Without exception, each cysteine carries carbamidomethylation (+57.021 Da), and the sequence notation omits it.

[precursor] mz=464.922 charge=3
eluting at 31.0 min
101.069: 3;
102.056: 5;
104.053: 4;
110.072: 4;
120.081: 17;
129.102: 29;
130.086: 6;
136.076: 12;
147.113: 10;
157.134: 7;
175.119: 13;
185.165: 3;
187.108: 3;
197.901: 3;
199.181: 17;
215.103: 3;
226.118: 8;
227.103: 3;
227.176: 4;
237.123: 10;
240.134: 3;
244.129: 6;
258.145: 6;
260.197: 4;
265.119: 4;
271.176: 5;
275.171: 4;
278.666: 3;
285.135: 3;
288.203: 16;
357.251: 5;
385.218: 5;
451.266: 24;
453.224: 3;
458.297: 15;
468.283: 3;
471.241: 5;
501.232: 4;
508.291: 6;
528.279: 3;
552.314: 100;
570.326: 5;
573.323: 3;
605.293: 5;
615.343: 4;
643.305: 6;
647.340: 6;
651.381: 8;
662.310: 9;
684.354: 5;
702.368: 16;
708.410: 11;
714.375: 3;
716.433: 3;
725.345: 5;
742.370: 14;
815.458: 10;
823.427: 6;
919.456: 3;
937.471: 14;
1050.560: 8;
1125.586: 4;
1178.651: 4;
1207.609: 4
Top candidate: VDKINDGVTYLR, probability 99%
Modifications: none
Molecular formula: C61H101N17O20
Calculated monoisotopic mass: 1391.7409 Da
Backbone bonds with an ion: 11 of 11
Source protein: Secreted protein (SMACR_08234, A0A8S8ZGS9)
Position in protein: 113-124
Species: Sordaria macrospora
Neutral mass: 1391.744 Da
Residues the ladder does not order: none
Fragment assignments: 552.31 y4; 451.27 y3; 288.20 y2; 937.47 y8; 742.37 b7; 175.12 y1; 136.08 imm. Y; 708.41 y6; 237.12 internal-TY-CO; 1050.56 y9; 651.38 y5; 258.15 internal-GVT; 647.34 y11++; 244.13 internal-DK; 823.43 y7; 271.18 y2-NH3; 725.35 b7-NH3; 570.33 b5; 265.12 internal-TY; 1178.65 y10; 187.11 a2; 240.13 internal-GVT-H2O; 919.46 y8-H2O; 215.10 b2; 714.38 a7

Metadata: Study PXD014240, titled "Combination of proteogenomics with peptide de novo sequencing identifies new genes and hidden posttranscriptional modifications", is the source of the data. The specimen is from Sordaria macrospora. The sample: strain: R19027 (wild type); genotype: wild type; genome: PRJNA391581; material: mycelium; time: 7 days; medium: BMM liquid medium; method: trypsin digestion, pH 8. Digestion: trypsin.